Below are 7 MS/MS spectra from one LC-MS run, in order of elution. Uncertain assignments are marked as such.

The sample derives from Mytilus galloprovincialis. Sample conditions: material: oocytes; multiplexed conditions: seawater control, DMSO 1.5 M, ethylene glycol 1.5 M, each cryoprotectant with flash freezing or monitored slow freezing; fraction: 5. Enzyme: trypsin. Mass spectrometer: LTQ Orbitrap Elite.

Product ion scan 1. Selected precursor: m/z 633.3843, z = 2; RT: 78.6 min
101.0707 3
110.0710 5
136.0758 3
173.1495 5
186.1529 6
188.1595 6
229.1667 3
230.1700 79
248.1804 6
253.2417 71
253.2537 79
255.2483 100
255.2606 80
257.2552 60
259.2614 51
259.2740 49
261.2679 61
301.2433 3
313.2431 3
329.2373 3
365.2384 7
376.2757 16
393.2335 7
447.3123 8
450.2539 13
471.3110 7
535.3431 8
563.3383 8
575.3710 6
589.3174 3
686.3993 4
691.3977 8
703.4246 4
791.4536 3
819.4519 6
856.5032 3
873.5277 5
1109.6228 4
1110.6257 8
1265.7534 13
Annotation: 376.28 (y1) | 447.31 (y2) | 575.37 (y3) | 703.42 (y4) | 873.53 (y6) | 393.23 (b1) | 450.25 (b2) | 563.34 (b3) | 691.40 (b4) | 819.45 (b5) | 686.40 (y4-NH3) | 856.50 (y6-NH3) | 365.24 (a1) | 535.34 (a3) | 1265.75 (p) | 101.07 (imm Q) | 136.08 (imm Y) | 230.17 (whole tag)
Interpretation: (tmt)-YGIQQAK(tmt) - probable
Calculated mass: 1264.7545 Da

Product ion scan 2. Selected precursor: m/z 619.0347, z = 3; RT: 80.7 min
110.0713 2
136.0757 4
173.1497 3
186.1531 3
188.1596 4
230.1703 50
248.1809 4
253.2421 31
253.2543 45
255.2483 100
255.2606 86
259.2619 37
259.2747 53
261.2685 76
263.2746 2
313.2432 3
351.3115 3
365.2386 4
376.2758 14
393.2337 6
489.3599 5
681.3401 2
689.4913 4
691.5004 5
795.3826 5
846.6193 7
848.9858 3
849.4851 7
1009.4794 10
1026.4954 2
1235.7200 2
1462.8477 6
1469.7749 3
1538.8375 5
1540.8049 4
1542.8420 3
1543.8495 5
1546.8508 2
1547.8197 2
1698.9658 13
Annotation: 376.28 (y1) | 489.36 (y2) | 846.62 (y3) | 393.23 (b1) | 681.34 (b5) | 795.38 (b6) | 1009.48 (b8) | 365.24 (a1) | 136.08 (imm Y) | 230.17 (whole tag)
Interpretation: (tmt)-YGGSSNVDK(tmt)IK(tmt) - probable
Calculated mass: 1854.0819 Da

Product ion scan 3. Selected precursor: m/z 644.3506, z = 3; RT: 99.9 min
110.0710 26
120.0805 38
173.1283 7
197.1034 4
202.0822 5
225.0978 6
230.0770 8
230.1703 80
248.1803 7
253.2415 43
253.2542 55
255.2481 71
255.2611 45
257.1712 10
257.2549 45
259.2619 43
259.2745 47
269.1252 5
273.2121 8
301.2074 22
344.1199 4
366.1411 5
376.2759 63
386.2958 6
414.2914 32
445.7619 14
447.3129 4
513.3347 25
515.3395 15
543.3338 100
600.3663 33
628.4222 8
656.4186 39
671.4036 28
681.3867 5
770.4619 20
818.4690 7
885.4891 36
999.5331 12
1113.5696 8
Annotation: 376.28 (y1) | 513.33 (y2) | 257.17 (y2^2) | 600.37 (y3) | 671.40 (y4) | 818.47 (y5) | 301.21 (b1) | 414.29 (b2) | 543.33 (b3) | 656.42 (b4) | 770.46 (b5) | 885.49 (b6) | 999.53 (b7) | 1113.57 (b8) | 273.21 (a1) | 386.30 (a2) | 515.34 (a3) | 628.42 (a4) | 197.10 (SH-CO internal) | 202.08 (ND-CO internal) | 225.10 (SH internal) | 230.08 (ND internal) | 344.12 (NDN internal) | 110.07 (imm H) | 120.08 (imm F) | 230.17 (whole tag)
Interpretation: (tmt)-ALELNDNNFASHK(tmt) - confident
Calculated mass: 1930.0314 Da

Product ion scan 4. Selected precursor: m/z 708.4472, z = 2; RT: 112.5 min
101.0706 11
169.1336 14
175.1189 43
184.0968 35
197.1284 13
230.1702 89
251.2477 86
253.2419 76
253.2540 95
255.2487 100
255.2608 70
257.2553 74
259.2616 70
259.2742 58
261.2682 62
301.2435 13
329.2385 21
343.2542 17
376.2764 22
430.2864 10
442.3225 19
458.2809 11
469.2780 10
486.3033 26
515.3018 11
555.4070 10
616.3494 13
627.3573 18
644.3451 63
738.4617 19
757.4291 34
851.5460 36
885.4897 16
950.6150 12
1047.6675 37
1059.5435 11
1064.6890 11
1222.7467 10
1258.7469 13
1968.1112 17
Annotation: 376.28 (y1) | 329.24 (b1) | 442.32 (b2) | 555.41 (b3) | 301.24 (a1) | 230.17 (whole tag)
Interpretation: (tmt)-VIIIENEK(tmt) - probable
Calculated mass: 1414.8801 Da

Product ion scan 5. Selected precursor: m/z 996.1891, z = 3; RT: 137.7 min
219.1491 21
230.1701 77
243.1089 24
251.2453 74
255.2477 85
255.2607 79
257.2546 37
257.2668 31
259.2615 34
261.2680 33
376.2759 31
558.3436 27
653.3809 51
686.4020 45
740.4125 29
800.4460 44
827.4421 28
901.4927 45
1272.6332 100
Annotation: 376.28 (y1) | 653.38 (y4) | 740.41 (y5) | 827.44 (y6) | 558.34 (b3) | 686.40 (b4) | 800.45 (b5) | 901.49 (b6) | 1272.63 (b9) | 243.11 (NQ internal) | 230.17 (whole tag)
Interpretation: (tmt)-LTNQNTNQEIVFVAQTESSGGYK(tmt) - probable
Calculated mass: 2985.5449 Da

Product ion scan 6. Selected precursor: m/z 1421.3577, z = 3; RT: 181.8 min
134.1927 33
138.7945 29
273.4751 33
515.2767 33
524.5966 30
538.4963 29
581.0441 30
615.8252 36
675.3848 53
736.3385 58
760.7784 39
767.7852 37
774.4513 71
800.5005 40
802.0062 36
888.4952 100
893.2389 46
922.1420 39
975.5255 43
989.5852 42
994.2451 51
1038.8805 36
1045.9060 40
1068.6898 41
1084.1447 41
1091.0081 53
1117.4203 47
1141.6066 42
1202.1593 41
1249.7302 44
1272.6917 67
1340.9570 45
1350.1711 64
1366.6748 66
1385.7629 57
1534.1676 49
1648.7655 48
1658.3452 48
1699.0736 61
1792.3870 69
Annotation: 736.34 (y7) | 675.38 (b5) | 774.45 (b6) | 888.50 (b7) | 975.53 (b8) | 1272.69 (b11) | 1385.76 (b12) | 1141.61 (b10-H2O)
Interpretation: (tmt)-LSGSTVNSPSLIISQADFADEGNYIC(cam)TATNAVGMGTSQR - possible

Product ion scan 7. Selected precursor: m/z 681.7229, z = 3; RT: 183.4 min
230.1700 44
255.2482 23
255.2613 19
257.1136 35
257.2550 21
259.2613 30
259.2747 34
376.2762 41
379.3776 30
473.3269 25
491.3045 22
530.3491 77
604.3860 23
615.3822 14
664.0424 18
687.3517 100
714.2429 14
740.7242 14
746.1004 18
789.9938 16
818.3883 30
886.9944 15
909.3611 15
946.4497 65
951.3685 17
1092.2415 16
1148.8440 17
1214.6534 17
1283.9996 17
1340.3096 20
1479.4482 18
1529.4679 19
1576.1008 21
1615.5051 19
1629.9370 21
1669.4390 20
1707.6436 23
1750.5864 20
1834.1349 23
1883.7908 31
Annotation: 376.28 (y1) | 473.33 (y2) | 530.35 (y3) | 687.35 (b4) | 818.39 (b5) | 946.45 (b6) | 604.39 (y9-H2O^2) | 230.17 (whole tag)
Interpretation: (tmt)-NEVDMQILDLLGPK(tmt) - probable
Calculated mass: 2042.1488 Da